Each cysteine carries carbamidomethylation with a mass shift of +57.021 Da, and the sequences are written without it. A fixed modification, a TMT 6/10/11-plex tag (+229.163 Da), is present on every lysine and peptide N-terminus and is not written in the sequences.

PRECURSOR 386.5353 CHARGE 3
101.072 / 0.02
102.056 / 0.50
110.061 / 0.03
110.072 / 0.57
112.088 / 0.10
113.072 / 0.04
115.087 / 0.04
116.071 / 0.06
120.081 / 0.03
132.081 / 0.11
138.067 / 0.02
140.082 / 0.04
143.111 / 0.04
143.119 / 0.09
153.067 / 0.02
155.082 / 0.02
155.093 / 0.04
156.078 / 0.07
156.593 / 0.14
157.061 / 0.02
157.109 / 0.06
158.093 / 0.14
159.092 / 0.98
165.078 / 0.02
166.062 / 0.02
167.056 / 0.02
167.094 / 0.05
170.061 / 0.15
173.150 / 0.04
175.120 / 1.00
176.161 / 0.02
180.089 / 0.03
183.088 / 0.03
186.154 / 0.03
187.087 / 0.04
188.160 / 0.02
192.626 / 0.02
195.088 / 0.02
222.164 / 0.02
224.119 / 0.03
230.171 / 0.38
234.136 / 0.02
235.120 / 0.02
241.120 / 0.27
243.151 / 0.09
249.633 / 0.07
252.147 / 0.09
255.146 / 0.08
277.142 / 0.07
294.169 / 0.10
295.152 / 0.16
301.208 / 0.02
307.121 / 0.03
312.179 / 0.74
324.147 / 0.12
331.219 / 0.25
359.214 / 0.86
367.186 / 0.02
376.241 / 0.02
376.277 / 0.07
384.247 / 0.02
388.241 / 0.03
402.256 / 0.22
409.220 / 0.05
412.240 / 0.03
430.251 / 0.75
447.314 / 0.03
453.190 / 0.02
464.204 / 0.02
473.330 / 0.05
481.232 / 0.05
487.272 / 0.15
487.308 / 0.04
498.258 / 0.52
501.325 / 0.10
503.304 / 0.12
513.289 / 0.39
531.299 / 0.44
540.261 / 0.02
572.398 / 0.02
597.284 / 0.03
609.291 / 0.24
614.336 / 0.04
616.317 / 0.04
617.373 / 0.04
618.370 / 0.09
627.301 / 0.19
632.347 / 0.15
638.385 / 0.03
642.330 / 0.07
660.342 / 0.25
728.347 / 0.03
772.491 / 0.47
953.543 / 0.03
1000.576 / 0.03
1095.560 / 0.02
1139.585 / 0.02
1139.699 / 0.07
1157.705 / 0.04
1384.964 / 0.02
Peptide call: EATEWHR (prob. 0.98)
Mods: only the fixed ones
Calculated mass: 1156.5828 Da
Explained intensity: 75%
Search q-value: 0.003
From protein: Single-stranded DNA-binding protein (ssb, P59927)
Taxon: Cupriavidus necator
Measured neutral mass: 1156.584 Da
Stretches of unproven order: none
Peak annotations:
102.056 imm. E
110.072 imm. H
112.088 imm. R-NH3
156.593 y2²⁺
157.109 y1-H2O
158.093 y1-NH3
159.092 imm. W
175.120 y1
230.171 cleaved tag
241.120 y3-NH3²⁺
249.633 y3²⁺
294.169 y2-H2O
295.152 y2-NH3
312.179 y2
324.147 int(WH)
331.219 a1
359.214 b1
402.256 a2
412.240 b2-H2O
430.251 b2
453.190 int(EWH)
481.232 y3-NH3
498.258 y3
503.304 a3
513.289 b3-H2O
531.299 b3
609.291 y4-H2O
627.301 y4
632.347 a4
642.330 b4-H2O
660.342 b4
728.347 y5

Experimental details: The sample originates from Cupriavidus necator H16. Experimental condition: strain: H16; material: cells. Digestion: trypsin. Mass spectrometer used: Q Exactive. Multiply charged fragments may be listed at their singly charged m/z, since the data were charge-deconvoluted.